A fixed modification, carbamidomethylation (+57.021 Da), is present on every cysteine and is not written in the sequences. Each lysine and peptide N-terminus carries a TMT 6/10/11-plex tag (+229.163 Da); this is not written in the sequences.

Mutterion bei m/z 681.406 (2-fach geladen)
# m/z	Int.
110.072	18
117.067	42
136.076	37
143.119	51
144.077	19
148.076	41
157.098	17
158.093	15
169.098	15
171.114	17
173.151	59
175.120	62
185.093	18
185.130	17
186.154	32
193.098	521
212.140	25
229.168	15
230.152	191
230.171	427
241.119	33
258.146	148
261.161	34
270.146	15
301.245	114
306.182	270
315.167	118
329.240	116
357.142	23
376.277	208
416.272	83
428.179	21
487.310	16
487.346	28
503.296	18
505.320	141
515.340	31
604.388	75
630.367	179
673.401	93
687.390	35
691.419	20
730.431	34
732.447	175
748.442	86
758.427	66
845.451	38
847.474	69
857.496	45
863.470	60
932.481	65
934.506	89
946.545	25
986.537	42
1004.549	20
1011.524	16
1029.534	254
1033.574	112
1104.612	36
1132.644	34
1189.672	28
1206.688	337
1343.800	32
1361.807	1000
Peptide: VSVDGAVEK (99%)
Formula: C54[13C]8H106N12[15N]2O19
Theoretical neutral mass: 1360.7968 Da
Explained intensity: 49%
Cleavages seen: 8 of 8
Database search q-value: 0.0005
Organism: Cupriavidus necator
Observed mass: 1360.797 Da
Marked peaks: y1 +K 376.277; y2 +E 505.320; y3 +V 604.388; y5 +GA 732.447; y6 +D 847.474; y7 +V 946.545; y8 +S 1033.574; b1 +V 329.240; b2 +S 416.272; b3 +V 515.340; b4 +D 630.367; b5 +G 687.390; b6 +A 758.427; b7 +V 857.496; b8 +E 986.537; y2-H2O 487.310; a1 301.245; a3 487.346; a6 730.431; prec 1361.807; intact tag 230.171

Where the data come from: Sample organism: Cupriavidus necator H16. Protease used: trypsin. What were the spectra measured on? Q Exactive. Fragments with a clear isotope pattern were recalculated as singly charged ions.